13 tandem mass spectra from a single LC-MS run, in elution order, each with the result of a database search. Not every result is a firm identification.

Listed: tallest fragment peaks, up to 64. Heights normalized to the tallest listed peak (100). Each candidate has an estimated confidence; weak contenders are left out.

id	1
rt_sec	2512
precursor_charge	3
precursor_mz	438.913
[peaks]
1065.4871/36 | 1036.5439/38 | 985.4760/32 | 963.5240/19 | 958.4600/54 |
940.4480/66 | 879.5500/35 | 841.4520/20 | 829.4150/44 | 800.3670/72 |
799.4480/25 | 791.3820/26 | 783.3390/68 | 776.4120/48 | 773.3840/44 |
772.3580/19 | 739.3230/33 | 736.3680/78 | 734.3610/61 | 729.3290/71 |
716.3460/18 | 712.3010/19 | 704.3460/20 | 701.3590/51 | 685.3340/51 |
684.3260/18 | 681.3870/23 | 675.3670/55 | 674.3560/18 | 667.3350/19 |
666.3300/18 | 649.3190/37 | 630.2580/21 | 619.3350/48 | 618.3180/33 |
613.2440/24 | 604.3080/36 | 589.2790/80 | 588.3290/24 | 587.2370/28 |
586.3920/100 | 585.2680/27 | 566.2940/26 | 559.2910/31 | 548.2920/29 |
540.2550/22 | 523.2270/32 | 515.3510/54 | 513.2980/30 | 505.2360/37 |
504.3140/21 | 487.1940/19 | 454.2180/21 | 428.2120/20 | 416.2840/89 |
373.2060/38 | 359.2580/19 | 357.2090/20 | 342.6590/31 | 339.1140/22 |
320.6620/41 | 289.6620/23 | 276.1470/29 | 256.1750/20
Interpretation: DM[Oxidation]RQT[Dehydrated]VAVGVIK
How sure: very low
Also possible: D[Dehydrated]M[Oxidation]RQTVAVGVIK (very low)
Ion assignments (best match): y4+ at 416.28, y5+ at 515.35, y6+ at 586.39, b5+ at 630.26, b6+ at 729.33, b7+ at 800.37, b6-NH3+ at 712.30, b7-CH4SO+ at 736.37, b7-NH3+ at 783.34

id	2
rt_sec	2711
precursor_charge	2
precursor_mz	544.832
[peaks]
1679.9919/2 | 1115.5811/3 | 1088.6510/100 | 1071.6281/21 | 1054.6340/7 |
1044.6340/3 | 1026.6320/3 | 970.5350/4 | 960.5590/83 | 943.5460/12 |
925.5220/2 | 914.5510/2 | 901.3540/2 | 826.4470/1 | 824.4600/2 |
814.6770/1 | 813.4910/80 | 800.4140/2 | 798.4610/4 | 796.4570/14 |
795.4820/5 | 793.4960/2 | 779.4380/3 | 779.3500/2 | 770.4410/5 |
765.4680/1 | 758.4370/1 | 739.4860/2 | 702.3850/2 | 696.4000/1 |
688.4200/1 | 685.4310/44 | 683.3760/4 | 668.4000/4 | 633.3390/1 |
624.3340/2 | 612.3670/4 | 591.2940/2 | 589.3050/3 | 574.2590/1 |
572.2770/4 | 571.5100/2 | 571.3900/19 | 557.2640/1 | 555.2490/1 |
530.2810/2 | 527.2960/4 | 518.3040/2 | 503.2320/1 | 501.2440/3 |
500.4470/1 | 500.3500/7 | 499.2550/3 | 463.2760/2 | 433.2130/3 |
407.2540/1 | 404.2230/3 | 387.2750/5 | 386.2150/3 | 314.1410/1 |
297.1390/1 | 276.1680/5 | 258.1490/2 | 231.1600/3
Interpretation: KFQNALLVR
How sure: very high
Modified residues: none; Calculated monoisotopic mass: 1087.6502 Da; From protein: Albumin (ALB, P02768); Organism: Homo sapiens
Ion assignments: y3+ at 387.28, y4+ at 500.35, y5+ at 571.39, y6+ at 685.43, y7+ at 813.49, y7++ at 407.25, y8+ at 960.56, b2+ at 276.17, b3+ at 404.22, b5+ at 589.31, b6+ at 702.39, b8+ at 914.55, y6-NH3+ at 668.40, y7-NH3+ at 796.46, y8-NH3+ at 943.55, b3-H2O+ at 386.22, b4-NH3+ at 501.24, b5-NH3+ at 572.28, b7-NH3+ at 798.46, prec+ at 1088.65

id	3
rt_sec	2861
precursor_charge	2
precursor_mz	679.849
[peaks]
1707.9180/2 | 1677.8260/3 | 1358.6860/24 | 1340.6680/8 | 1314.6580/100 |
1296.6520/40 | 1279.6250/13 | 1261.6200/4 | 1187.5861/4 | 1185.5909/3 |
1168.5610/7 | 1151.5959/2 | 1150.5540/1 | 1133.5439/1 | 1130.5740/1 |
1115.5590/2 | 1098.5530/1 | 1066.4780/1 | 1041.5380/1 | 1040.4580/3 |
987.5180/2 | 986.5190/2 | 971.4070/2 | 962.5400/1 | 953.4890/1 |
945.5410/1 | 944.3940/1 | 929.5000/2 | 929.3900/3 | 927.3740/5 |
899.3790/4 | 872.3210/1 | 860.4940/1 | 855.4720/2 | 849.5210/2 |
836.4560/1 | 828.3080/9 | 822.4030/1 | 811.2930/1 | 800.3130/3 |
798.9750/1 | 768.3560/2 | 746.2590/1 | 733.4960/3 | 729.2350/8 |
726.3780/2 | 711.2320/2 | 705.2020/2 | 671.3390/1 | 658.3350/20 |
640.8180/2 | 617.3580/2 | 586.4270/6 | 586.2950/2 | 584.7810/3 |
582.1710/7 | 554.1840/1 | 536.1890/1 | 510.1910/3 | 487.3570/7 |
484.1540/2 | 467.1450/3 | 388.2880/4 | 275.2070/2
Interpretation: TAAENDFVVLKK with an aluminium ion in place of three protons (+23.958 Da) (unlocalised)
How sure: low
Ion assignments: y2+ at 275.21, y3+ at 388.29, y4+ at 487.36, y5+ at 586.43, y6+ at 733.50, y8+ at 986.52, y9+ at 1115.56, b8+ at 872.32, b9+ at 971.41, y9-NH3+ at 1098.55, b10-H2O+ at 1066.48, prec-NH3++ at 671.34, prec+ at 1358.69, y8+ iso1 at 987.52

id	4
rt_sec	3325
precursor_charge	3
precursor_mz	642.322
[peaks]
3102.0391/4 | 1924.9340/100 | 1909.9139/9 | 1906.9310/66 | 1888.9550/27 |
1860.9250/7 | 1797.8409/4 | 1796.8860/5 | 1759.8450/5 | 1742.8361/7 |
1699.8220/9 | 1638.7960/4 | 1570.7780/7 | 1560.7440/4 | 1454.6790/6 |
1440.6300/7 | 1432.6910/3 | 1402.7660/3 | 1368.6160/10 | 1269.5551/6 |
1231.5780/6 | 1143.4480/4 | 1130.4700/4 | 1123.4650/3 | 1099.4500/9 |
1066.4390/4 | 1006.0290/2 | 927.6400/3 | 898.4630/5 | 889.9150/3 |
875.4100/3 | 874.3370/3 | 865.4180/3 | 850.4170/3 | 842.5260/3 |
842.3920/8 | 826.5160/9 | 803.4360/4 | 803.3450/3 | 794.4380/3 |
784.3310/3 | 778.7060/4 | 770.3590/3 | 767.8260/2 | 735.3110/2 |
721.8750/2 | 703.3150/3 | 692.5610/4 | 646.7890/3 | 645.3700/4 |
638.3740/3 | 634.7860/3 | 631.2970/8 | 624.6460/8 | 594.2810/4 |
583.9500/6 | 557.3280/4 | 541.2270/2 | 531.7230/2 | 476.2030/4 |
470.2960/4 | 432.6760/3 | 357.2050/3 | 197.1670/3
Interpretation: KILDSVGIEADDDRLNK, carrying an aluminium ion in place of three protons (+23.958 Da) at an undetermined site
How sure: low
Ion assignments: y5+ at 645.37, y7+ at 875.41, y9+ at 1099.45, y11+ at 1269.56, y12+ at 1368.62, y15++ at 842.39, y16+ at 1796.89, b4+ at 470.30, b5+ at 557.33, b8+ at 826.52, b16++ at 889.92, y9-H2O++ at 541.23

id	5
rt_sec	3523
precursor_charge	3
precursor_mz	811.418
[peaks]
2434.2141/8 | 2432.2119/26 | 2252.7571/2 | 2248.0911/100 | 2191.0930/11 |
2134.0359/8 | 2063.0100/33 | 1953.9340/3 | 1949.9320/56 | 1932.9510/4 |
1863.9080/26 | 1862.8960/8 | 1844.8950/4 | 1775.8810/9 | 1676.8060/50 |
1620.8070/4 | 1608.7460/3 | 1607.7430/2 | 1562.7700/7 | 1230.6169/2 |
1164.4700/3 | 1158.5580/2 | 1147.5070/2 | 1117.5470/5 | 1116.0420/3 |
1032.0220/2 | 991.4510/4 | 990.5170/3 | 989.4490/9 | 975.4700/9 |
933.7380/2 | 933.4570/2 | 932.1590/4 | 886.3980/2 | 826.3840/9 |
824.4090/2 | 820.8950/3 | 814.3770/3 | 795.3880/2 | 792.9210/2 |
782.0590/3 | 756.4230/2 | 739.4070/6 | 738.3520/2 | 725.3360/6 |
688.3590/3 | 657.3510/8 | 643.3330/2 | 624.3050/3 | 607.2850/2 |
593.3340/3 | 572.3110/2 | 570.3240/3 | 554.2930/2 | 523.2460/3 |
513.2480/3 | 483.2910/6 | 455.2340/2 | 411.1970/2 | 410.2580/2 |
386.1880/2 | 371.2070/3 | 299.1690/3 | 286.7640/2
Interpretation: not identified

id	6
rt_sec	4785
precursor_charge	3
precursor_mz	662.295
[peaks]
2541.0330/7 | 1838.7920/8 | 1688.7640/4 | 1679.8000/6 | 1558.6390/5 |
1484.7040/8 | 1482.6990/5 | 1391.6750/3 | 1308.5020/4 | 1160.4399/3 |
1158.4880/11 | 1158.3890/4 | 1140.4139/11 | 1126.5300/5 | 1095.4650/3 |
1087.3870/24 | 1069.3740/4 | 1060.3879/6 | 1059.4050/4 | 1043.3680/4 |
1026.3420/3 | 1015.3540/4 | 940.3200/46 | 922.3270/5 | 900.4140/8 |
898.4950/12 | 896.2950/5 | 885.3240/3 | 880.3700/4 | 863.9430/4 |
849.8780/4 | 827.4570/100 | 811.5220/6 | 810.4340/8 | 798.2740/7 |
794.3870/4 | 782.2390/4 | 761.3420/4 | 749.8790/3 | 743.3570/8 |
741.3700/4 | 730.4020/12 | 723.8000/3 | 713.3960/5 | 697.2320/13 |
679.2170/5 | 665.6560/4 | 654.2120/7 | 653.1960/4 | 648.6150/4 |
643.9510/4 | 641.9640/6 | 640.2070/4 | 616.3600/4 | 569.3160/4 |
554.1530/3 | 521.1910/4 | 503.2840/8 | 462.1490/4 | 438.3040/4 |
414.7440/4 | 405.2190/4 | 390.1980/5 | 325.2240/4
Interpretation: DATNVGDEGGFAPNILENK + an aluminium ion in place of three protons (+23.958 Da) (site open)
How sure: high
From protein: Alpha-enolase (ENO1, P06733); Organism: Homo sapiens
Ion assignments: y3+ at 390.20, y4+ at 503.28, y5+ at 616.36, y6+ at 730.40, y7+ at 827.46, y8+ at 898.50, b7+ at 697.23, b10+ at 940.32, b11+ at 1087.39, b18+ at 1838.79, y7-NH3+ at 810.43, b7-H2O+ at 679.22, b11-H2O+ at 1069.37, b12-H2O+ at 1140.41

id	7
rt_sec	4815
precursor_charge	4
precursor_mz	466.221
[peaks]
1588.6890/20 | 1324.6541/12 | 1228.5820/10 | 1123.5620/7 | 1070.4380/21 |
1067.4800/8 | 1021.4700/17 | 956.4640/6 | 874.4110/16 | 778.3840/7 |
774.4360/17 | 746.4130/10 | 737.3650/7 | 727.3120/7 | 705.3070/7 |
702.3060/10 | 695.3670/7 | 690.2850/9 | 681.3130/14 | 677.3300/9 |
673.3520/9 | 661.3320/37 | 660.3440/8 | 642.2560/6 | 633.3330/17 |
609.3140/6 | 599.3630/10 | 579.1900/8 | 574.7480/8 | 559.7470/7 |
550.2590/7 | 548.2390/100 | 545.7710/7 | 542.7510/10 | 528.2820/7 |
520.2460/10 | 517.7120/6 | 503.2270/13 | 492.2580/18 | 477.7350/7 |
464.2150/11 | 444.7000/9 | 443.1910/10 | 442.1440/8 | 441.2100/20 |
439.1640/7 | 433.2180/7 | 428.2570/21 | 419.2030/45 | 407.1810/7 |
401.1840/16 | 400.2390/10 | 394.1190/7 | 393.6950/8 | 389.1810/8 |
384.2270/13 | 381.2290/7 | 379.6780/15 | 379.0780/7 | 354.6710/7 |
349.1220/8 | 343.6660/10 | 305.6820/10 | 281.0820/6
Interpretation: RFDEILEASDGIM[Oxidation]VAR, carrying an aluminium ion in place of three protons (+23.958 Da) at an undetermined site
How sure: low
Ion assignments: y4+ at 492.26, y7++ at 401.18, y8++ at 444.70, b3+ at 419.20, b4+ at 548.24, b5+ at 661.33, y10-H2O+ at 1070.44, a5+ at 633.33

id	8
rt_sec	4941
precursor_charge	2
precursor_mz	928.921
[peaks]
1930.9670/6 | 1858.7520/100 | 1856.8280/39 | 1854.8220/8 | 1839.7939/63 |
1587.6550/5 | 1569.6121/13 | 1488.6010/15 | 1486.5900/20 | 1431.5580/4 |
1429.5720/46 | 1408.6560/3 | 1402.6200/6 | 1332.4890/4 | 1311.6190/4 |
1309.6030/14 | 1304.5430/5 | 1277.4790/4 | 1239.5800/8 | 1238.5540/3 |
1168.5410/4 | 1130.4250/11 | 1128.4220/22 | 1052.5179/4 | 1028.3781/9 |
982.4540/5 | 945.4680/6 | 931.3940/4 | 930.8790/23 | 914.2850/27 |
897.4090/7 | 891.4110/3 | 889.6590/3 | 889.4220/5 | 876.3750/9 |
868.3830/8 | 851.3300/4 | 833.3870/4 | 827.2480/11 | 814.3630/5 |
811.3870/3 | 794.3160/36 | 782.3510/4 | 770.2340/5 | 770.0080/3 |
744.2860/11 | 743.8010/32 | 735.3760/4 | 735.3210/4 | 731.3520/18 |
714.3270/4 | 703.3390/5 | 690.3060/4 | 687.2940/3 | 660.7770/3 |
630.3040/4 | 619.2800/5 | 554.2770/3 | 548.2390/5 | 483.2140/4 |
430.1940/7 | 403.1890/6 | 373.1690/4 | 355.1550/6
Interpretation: M[Oxidation]ATEVAADALGEEWKGY
How sure: moderate
Ion assignments: y7+ at 868.38, y9+ at 1052.52, y11+ at 1238.55, y12+ at 1309.60, y13+ at 1408.66, b5+ at 548.24, b6+ at 619.28, b7+ at 690.31, b9+ at 876.38, b13+ at 1304.54, y15-NH3++ at 811.39, prec+ at 1856.83

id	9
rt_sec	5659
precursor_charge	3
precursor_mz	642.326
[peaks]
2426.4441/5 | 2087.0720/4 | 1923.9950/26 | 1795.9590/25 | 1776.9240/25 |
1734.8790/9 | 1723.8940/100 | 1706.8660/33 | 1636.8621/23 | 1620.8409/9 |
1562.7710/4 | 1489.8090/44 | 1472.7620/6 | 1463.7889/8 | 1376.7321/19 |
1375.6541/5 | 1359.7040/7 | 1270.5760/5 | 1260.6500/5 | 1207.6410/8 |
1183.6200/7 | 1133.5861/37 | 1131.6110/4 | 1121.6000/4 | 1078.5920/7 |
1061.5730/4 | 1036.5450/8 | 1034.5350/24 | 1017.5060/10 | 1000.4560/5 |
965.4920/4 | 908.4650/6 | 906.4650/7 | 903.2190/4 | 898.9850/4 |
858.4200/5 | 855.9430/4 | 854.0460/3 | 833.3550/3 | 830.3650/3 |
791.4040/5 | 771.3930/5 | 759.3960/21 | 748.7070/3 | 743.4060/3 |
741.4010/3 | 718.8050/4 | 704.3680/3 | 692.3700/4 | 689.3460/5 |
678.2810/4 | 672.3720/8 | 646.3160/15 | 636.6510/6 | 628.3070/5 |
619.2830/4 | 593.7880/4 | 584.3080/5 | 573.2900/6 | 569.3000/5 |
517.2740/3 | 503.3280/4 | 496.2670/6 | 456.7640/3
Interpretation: unassigned

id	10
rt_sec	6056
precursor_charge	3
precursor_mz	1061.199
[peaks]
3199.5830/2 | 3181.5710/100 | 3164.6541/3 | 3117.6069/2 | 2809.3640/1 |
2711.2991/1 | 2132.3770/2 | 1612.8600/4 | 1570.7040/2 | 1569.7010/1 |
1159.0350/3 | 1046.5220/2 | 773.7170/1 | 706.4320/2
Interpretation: unknown

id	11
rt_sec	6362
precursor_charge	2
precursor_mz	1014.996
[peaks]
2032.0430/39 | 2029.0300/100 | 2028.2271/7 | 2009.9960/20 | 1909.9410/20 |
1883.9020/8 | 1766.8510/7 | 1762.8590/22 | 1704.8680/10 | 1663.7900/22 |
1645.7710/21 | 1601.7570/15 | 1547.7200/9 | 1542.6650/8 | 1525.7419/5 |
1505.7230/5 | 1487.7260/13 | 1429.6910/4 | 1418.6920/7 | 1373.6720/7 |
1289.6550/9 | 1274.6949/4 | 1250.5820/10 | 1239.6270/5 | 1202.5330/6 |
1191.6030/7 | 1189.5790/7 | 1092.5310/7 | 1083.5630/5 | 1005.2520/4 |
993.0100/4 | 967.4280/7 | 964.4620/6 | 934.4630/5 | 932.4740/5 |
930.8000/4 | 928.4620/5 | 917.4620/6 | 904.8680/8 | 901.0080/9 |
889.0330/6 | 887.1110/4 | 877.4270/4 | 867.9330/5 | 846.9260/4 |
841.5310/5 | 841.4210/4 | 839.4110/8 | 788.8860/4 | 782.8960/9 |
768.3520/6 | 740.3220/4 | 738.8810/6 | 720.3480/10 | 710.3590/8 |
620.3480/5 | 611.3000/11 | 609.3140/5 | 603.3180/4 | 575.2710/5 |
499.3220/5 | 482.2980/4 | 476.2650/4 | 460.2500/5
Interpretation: IKWGDAGAEYVVESTGVFT
How sure: very high
Modified residues: none; Calculated monoisotopic mass: 2027.9840 Da; From protein: Glyceraldehyde-3-phosphate dehydrogenase (GAPDH, P04406); Organism: Homo sapiens
Ion assignments: y6+ at 611.30, y8+ at 839.41, y14+ at 1429.69, y16+ at 1601.76, b9+ at 928.46, b12+ at 1289.66, b13+ at 1418.69, b14+ at 1505.72, b16+ at 1663.79, b17+ at 1762.86, b18+ at 1909.94, b7-H2O+ at 710.36, b14-H2O+ at 1487.73, b16-H2O+ at 1645.77

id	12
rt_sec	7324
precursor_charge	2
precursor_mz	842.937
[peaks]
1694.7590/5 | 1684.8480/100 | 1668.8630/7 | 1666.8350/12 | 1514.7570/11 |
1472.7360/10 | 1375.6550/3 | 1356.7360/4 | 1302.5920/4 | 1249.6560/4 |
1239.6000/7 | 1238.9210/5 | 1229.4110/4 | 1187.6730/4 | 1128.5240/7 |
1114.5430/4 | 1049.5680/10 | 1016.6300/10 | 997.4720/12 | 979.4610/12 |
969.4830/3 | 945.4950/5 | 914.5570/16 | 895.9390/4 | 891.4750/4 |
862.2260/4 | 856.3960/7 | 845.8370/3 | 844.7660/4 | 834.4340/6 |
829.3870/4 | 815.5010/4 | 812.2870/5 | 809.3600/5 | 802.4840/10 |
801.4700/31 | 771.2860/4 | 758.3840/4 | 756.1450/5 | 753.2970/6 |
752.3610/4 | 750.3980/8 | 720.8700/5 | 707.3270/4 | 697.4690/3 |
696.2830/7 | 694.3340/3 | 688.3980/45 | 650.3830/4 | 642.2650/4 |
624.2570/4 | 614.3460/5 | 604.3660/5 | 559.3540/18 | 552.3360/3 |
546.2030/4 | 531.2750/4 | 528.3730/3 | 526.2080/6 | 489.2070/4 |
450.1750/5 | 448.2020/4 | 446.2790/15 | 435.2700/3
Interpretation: GLGT[Dehydrated]DEDTLIEILASR
How sure: very low
Also possible: GLGTDEDT[Dehydrated]LIEILASR (very low); GLGTD[Dehydrated]EDTLIEILASR (very low); GLGTDED[Dehydrated]TLIEILASR (very low)
Ion assignments (best match): y4+ at 446.28, y5+ at 559.35, y6+ at 688.40, y7+ at 801.47, y8+ at 914.56, y14+ at 1514.76, b10+ at 997.47, b12+ at 1239.60, y13-NH3++ at 720.87, b8-H2O+ at 753.30, b10-H2O+ at 979.46, a10+ at 969.48, prec-NH3++ at 834.43

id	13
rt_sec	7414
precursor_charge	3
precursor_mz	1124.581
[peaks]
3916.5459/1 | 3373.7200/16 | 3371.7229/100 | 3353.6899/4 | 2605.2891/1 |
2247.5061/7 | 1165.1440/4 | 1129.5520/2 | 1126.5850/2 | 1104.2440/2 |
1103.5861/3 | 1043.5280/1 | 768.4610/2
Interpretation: VADKIQLINNMLDKVNEM[Oxidation]IIGGGM[Dioxidation]AFTFLK
How sure: very low
Also possible: VADKIQLINNM[Oxidation]LDKVNEMIIGGGM[Dioxidation]AFTFLK (very low)
Ion assignments (best match): b7+ at 768.46, b18++ at 1043.53, prec+ at 3371.72

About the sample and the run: The sample is from Homo sapiens. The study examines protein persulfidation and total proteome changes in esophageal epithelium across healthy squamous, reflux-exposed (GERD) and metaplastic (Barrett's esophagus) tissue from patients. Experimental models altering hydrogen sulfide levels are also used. Proteolytic enzyme: trypsin. The mass spectrometer used for acquisition was timsTOF Pro 2.